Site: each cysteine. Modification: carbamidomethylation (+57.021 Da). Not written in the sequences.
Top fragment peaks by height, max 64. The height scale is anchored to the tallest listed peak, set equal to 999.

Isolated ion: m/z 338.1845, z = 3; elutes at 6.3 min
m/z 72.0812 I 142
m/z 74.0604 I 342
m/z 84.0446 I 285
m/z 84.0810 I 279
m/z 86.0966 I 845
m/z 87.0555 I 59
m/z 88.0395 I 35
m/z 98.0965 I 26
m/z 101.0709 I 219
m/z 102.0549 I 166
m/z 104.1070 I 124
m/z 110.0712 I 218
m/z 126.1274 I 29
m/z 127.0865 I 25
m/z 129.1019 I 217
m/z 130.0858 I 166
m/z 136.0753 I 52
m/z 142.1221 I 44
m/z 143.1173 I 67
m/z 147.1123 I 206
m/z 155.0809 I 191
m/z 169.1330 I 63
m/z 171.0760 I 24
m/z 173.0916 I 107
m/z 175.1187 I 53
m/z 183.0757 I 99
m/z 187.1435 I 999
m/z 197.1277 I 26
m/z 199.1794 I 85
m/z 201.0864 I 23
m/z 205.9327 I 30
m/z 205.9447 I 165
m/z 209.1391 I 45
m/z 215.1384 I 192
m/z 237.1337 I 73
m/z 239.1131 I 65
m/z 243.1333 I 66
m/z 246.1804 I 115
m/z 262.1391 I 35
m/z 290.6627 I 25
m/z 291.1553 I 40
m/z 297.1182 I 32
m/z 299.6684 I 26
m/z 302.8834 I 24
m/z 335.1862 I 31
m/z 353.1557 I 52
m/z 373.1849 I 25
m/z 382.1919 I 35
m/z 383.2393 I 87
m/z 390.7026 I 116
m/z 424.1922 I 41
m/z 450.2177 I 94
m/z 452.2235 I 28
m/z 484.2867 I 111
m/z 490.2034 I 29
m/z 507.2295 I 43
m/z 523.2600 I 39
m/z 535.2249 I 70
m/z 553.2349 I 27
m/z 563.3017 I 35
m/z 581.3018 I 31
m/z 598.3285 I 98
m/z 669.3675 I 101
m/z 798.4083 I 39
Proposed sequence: TLEANTHVK (prob. 0.99)
Modifications: none; Elemental formula: C43H73N13O15; Calculated monoisotopic mass: 1011.5349 Da; Backbone bonds with an ion: 7 of 8; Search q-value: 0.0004; Observed mass: 1011.532 Da; Order taken from the database: T1-L2
Peaks accounted for: Imm-V = 72.0812; y1++ = 74.0604; Imm-E-H2O = 84.0446; Imm-K-NH3 = 84.0810; Imm-L/I = 86.0966; Imm-N = 87.0555; Imm-E = 102.0549; Imm-H = 110.0712; y1-H2O+ = 129.1019; y1-NH3+ = 130.0858; y1+ = 147.1123; internal-EA-CO = 173.0916; internal-EA-H2O = 183.0757; a2+ = 187.1435; b2-H2O+ = 197.1277; internal-EA = 201.0864; internal-HV-CO = 209.1391; b2+ = 215.1384; internal-HV = 237.1337; internal-TH = 239.1131; internal-LE = 243.1333; y2+ = 246.1804; y5-H2O++ = 290.6627; y5-NH3++ = 291.1553; y5++ = 299.6684; y6++ = 335.1862; internal-NTH = 353.1557; y3+ = 383.2393; y7-H2O++ = 390.7026; internal-ANTH = 424.1922; internal-NTHV = 452.2235; y4+ = 484.2867; y5-NH3+ = 581.3018; y5+ = 598.3285; y6+ = 669.3675; y7+ = 798.4083

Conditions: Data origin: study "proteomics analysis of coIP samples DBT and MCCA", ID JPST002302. Species: Mus musculus. Sample details: treatment: anti-MCCA antibody pull-down. Enzyme used for proteolysis: trypsin. Fragmentation by HCD; spectra measured on Q Exactive.